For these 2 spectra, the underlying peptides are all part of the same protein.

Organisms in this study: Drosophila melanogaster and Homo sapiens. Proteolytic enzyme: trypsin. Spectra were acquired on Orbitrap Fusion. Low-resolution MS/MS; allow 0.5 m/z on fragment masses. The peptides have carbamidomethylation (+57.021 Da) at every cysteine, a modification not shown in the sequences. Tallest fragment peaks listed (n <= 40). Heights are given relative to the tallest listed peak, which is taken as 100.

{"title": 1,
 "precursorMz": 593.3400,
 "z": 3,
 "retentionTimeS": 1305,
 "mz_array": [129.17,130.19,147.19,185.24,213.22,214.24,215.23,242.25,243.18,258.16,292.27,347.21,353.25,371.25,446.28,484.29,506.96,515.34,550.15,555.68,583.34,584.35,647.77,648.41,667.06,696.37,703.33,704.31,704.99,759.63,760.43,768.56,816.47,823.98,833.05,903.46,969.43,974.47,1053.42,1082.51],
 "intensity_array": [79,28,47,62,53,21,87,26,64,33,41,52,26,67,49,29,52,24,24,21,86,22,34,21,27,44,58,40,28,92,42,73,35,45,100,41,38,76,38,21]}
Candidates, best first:
1) IEQLLKEDIIHVAEK [secure]
Peak assignments: 129.17 y1-H2O | 147.19 y1 | 215.23 a2 | 243.18 b2 | 292.27 y5++ | 347.21 y3 | 353.25 b3-H2O | 371.25 b3 | 446.28 y4 | 484.29 b4 | 555.68 y14+++ | 583.34 y5 | 584.35 y5 iso1 | 647.77 y11++ | 667.06 b11++ | 696.37 y6 | 768.56 y13++ | 816.47 b14++ | 833.05 y14++ | 969.43 b8 | 1082.51 b9

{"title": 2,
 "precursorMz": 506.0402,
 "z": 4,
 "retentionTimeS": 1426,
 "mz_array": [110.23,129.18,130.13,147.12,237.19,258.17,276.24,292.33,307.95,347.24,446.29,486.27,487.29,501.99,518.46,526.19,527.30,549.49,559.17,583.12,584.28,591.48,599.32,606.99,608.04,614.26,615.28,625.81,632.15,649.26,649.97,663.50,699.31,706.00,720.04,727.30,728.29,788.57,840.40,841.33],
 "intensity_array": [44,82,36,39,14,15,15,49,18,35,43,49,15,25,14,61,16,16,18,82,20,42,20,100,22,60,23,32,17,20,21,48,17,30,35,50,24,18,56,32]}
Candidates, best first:
1) SRIEQLLKEDIIHVAEK [secure]
Peak assignments: 110.23 immonium H | 147.12 y1 | 258.17 y2-H2O | 276.24 y2 | 292.33 y5++ | 307.95 b5++ | 347.24 y3 | 446.29 y4 | 486.27 b4 | 487.29 b4 iso1 | 518.46 y9-H2O++ | 526.19 b13+++ | 549.49 b9++ | 559.17 b14+++ | 583.12 y5 | 584.28 y5 iso1 | 591.48 y10++ | 606.99 b10++ | 614.26 b5 | 615.28 b5 iso1 | 625.81 b16+++ | 663.50 b11++ | 699.31 a6 | 720.04 b12++ | 727.30 b6 | 728.29 b6 iso1 | 788.57 b13++ | 840.40 b7 | 841.33 b7 iso1

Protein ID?
GM14169p (Mad1, Q95S25, Drosophila melanogaster).

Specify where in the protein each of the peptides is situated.
SRIEQLLKEDIIHVAEK (365-381), IEQLLKEDIIHVAEK (367-381).

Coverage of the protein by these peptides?
The sequence coverage is 17 of 730 residues, equal to 2%.